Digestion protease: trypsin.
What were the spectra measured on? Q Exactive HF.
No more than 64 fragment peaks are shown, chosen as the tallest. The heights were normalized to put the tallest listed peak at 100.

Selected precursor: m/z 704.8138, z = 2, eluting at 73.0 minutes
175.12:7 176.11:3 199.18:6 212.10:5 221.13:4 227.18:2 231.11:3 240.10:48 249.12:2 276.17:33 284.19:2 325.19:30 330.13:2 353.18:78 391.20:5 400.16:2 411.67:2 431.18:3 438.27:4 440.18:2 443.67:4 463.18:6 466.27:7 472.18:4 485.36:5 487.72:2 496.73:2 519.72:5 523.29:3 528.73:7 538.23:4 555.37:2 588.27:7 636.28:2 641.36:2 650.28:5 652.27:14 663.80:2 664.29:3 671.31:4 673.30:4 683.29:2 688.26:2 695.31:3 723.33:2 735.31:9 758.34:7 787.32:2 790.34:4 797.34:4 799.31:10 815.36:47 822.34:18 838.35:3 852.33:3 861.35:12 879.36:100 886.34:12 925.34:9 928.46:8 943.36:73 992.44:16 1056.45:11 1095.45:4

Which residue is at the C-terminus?
R (arginine).

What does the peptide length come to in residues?
The peptide has 12 residues.

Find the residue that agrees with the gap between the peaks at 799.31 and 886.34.
The peaks are 87.03 apart, matching serine (S) with residue mass 87.03.

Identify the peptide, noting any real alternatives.
(pyro)-QQLLGSM(ox)NM(ox)DTR
P(correct): 99%

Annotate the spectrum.
175.12 [y1+], 199.18 [int(LL-CO)], 212.10 [a2+], 227.18 [int(LL)], 240.10 [b2+], 276.17 [y2+], 284.19 [int(LLG)], 325.19 [a3+], 353.18 [b3+], 391.20 [y3+], 400.16 [y6++], 411.67 [y7-CH4SO++], 438.27 [a4+], 440.18 [y8-CH4SO++], 443.67 [y7++], 463.18 [y8-H2O++], 466.27 [b4+], 472.18 [y8++], 496.73 [y9-CH4SO++], 519.72 [y9-H2O++], 523.29 [b5+], 528.73 [y9++], 538.23 [y4+], 588.27 [y5-CH4SO+], 652.27 [y5+], 735.31 [y6-CH4SO+], 799.31 [y6+], 822.34 [y7-CH4SO+], 879.36 [y8-CH4SO+], 886.34 [y7+], 925.34 [y8-H2O+], 943.36 [y8+], 992.44 [y9-CH4SO+], 1056.45 [y9+]

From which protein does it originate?
Cytoplasmic dynein 2 heavy chain 1 (DHC1B, Q9SMH5), residues 2071 to 2082 (other genes whose proteins hold it: 1).

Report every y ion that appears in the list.
y1, y2, y3, y4, y5, y6, y7, y8 and y9.

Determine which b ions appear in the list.
b2, b3, b4 and b5.